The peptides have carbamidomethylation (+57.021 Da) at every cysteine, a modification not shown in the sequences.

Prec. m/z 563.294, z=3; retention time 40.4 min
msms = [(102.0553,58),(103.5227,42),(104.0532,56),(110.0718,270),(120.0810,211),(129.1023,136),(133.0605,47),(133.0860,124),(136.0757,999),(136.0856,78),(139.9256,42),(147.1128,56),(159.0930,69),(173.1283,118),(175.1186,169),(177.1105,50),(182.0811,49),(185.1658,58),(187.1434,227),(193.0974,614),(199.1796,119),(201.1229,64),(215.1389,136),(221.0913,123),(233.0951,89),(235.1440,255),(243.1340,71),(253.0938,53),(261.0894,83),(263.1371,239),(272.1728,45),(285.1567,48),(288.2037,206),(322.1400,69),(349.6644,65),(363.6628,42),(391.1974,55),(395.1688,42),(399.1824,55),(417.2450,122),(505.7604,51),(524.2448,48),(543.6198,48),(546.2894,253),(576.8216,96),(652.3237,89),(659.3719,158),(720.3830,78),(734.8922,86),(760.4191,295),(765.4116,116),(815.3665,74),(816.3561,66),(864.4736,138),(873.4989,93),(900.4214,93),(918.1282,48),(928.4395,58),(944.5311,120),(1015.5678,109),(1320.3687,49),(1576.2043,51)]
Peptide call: GYTVDHAAITLEELR
ID confidence: firm, 99%
Mods: none | Calculated mass: 1686.8577 Da | Matched intensity: 61% | Observed mass: 1686.860 Da | Specificity: one end was not made by the enzyme | Order taken from the database: G1-Y2, V4-D5
Marked peaks: 136.0757 [imm. Y]; 193.0974 [a2]; 760.4191 [y6]; 110.0718 [imm. H]; 546.2894 [y4]; 187.1434 [internal IT-CO]; 288.2037 [y2]; 175.1186 [y1]; 659.3719 [y5]; 215.1389 [internal IT]; 221.0913 [b2]; 417.2450 [y3]; 944.5311 [y8]; 173.1283 [internal TV-CO]; 1015.5678 [y9]; 576.8216 [y10 2+]; 873.4989 [y7]; 815.3665 [b8]; 243.1340 [internal LE]; 322.1400 [b3]; 201.1229 [internal TV]; 102.0553 [imm. E]; 928.4395 [b9]; 399.1824 [b8-H2O 2+]; 253.0938 [internal DH]; 363.6628 [b7-H2O 2+]; 395.1688 [internal DHAA]

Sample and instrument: The proteins underwent trypsin digestion. MS2 spectra: HCD, acquired on Q Exactive HF.